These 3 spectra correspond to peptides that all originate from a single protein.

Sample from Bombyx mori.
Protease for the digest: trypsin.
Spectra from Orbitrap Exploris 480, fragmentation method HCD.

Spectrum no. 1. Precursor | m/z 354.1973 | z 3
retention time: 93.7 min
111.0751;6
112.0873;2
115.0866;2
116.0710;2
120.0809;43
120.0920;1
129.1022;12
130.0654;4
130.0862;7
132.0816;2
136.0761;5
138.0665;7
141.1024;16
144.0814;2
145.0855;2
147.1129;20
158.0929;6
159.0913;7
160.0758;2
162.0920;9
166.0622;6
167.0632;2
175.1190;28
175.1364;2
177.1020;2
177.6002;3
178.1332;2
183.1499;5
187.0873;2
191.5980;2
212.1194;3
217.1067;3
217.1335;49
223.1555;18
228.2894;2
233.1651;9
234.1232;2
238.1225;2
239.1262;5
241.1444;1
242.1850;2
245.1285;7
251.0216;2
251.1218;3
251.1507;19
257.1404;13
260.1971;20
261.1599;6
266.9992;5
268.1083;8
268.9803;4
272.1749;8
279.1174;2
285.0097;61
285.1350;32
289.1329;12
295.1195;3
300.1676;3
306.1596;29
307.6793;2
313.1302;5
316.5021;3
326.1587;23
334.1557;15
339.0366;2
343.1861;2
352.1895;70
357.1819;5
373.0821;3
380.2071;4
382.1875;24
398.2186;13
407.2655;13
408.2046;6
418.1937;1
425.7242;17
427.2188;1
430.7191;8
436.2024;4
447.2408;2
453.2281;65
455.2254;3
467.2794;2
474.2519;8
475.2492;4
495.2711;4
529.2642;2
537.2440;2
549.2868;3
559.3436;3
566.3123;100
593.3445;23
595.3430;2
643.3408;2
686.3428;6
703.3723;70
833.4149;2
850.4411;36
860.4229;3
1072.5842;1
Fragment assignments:
| m/z | ion |
|---|---|
| 112.0873 | immonium R-NH3 |
| 120.0809 | immonium F |
| 158.0929 | y1-NH3 |
| 175.1190 | y1 |
| 183.1499 | a2 |
| 217.1335 | PF-CO internal |
| 223.1555 | HL-CO internal |
| 233.1651 | LF-CO internal |
| 245.1285 | PF internal |
| 251.1218 | FM-CO internal |
| 251.1507 | HL internal |
| 257.1404 | FH-CO internal |
| 261.1599 | LF internal |
| 279.1174 | FM internal |
| 285.1350 | FH internal |
| 289.1329 | y2-NH3 |
| 306.1596 | y2 |
| 316.5021 | y7^3 |
| 352.1895 | y5^2 |
| 382.1875 | PFH internal |
| 398.2186 | FHL internal |
| 425.7242 | y6^2 |
| 436.2024 | y3-NH3 |
| 453.2281 | y3 |
| 467.2794 | a4 |
| 474.2519 | y7^2 |
| 495.2711 | b4 |
| 549.2868 | y4-NH3 |
| 566.3123 | y4 |
| 686.3428 | y5-NH3 |
| 703.3723 | y5 |
| 833.4149 | y6-NH3 |
| 850.4411 | y6 |
Possible peptides:
  LPFHLFMR - 99%

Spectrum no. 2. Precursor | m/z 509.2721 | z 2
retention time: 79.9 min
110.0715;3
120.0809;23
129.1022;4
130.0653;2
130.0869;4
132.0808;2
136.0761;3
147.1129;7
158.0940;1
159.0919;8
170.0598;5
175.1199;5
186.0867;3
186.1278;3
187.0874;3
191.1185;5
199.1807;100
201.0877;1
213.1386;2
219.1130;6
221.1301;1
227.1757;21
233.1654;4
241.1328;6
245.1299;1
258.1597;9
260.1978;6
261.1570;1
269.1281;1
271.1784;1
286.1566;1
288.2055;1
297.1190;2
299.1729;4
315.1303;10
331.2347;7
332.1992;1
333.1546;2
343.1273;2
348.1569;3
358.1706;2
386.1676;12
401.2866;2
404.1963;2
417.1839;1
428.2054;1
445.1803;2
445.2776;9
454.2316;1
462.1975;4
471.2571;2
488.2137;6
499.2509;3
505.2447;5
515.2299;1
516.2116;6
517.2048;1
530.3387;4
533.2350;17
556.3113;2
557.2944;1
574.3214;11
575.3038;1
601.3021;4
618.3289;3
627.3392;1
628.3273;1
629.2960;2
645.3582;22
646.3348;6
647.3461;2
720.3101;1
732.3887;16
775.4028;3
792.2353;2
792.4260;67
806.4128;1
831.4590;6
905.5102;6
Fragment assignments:
| m/z | ion |
|---|---|
| 158.0940 | y1-NH3 |
| 159.0919 | immonium W |
| 175.1199 | y1 |
| 258.1597 | a2 |
| 271.1784 | y2-NH3 |
| 286.1566 | b2 |
| 288.2055 | y2 |
| 401.2866 | y3 |
| 488.2137 | b4 |
| 530.3387 | y4 |
| 627.3392 | y5-H2O |
| 628.3273 | y5-NH3 |
| 645.3582 | y5 |
| 732.3887 | y6 |
| 831.4590 | y7 |
Possible peptides:
  WVSDELLR - 99%
Probable second peptide in the scan: LIFAENAIK (2+, m/z 509.80): y1 147.1129, b2 227.1757, y2 260.1978, y3 331.2347, y4 445.2776, b5 574.3214, y7 792.4260, y8 905.5102

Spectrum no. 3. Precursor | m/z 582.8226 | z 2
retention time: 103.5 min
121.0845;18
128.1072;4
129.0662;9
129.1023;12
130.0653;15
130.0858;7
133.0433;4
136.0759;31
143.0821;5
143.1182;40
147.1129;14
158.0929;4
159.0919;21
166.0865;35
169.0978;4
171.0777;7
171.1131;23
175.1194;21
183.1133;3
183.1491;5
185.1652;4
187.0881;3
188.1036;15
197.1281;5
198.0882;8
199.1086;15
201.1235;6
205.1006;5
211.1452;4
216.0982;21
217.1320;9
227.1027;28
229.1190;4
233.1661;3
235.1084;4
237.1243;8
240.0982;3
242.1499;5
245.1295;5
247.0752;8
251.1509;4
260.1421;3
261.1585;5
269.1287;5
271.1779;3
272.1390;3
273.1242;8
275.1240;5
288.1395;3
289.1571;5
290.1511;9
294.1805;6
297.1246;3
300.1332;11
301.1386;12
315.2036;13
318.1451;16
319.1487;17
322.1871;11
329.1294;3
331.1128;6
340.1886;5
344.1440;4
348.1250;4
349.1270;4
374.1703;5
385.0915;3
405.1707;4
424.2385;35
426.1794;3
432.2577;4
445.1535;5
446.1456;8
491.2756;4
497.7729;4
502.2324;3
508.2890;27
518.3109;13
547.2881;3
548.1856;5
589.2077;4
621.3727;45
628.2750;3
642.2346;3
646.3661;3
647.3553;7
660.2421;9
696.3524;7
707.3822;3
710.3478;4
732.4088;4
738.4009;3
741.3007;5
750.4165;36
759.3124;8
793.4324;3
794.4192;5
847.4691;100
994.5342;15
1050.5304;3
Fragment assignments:
| m/z | ion |
|---|---|
| 136.0759 | immonium Y |
| 143.1182 | a2 |
| 158.0929 | y1-NH3 |
| 171.1131 | b2 |
| 175.1194 | y1 |
| 271.1779 | y2-NH3 |
| 340.1886 | PEI internal |
| 374.1703 | FPE internal |
| 424.2385 | y7^2 |
| 497.7729 | y8^2 |
| 508.2890 | y4 |
| 621.3727 | y5 |
| 732.4088 | y6-H2O |
| 750.4165 | y6 |
| 847.4691 | y7 |
| 994.5342 | y8 |
Possible peptides:
  GIFPEIGYIR - 99%

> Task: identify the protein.
RZZ complex subunit KNTC1/ROD C-terminal domain-containing protein (A0A8R1WNZ9).